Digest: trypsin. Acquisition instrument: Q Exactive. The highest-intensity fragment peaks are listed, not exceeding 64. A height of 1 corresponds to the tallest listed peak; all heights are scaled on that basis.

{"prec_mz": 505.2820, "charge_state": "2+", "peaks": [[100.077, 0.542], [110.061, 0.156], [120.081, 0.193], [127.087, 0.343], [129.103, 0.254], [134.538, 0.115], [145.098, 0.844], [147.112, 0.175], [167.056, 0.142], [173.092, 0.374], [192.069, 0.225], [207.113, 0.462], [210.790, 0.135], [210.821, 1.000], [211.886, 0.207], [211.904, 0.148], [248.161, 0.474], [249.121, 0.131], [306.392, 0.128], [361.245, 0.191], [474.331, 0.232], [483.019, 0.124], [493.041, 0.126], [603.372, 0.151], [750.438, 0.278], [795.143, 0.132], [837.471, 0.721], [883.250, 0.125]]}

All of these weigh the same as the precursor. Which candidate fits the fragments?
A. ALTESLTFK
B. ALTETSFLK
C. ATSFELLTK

(C)

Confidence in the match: confident, 99%
What each peak is: 120.081 -> imm F; 129.103 -> y1-H2O; 145.098 -> a2; 147.112 -> y1; 173.092 -> b2; 248.161 -> y2; 361.245 -> y3; 474.331 -> y4; 603.372 -> y5; 750.438 -> y6; 837.471 -> y7